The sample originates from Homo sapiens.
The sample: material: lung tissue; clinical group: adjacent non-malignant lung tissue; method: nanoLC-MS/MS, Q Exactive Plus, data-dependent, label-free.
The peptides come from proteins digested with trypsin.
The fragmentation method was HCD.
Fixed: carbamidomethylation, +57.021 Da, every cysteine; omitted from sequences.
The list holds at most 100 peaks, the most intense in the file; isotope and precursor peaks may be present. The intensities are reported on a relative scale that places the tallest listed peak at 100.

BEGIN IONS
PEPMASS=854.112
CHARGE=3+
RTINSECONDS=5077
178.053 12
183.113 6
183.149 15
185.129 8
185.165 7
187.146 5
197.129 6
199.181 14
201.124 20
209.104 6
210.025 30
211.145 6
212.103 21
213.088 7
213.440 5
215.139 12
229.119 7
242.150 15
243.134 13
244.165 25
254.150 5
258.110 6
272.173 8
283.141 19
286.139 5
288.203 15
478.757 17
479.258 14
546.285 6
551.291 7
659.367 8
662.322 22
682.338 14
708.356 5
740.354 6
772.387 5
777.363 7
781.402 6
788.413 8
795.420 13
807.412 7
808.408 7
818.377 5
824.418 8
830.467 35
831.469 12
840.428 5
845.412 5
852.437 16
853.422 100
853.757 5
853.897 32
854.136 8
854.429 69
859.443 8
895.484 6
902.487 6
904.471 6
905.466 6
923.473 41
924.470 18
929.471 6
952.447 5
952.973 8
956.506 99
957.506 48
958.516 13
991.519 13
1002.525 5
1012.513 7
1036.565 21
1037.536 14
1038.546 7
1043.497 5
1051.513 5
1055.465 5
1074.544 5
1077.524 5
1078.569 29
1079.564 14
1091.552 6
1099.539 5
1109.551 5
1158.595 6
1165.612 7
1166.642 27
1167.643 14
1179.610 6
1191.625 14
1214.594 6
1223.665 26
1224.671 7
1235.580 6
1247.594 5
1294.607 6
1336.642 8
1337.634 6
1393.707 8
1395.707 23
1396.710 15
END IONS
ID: AATHGLMLGALQGDGPLPAELEELR at M+1
How sure: probable, 90%
Competing matches: none close
Modified residues: none; Theoretical neutral mass: 2558.3163 Da; Backbone bonds with an ion: 16 of 24; Protein: RUS family member 1 (RUSF1, Q96GQ5); Precursor neutral mass: 2559.314 Da (M+1 peak); Stretches of unproven order: A1-T3, H4-L6, G13-D14, P16-L17, L24-R25
Peak identities:
956.506 → y8
957.506 → y8+i
923.473 → b10
1166.642 → y10
1223.665 → y11
1395.707 → y13
1036.565 → b11
924.470 → b10+i
478.757 → y8^2
852.437 → b9
242.150 → internal-LGA
288.203 → y2
1396.710 → y13+i
682.338 → b7
479.258 → y8^2+i
1167.643 → y10+i
795.420 → b8
958.516 → y8+2i
1336.642 → b14
1393.707 → b15
659.367 → y5
788.413 → y6
859.443 → y7
551.291 → b6
1224.671 → y11+i
1337.634 → b14+i
1158.595 → y22^2
546.285 → y4
895.484 → a10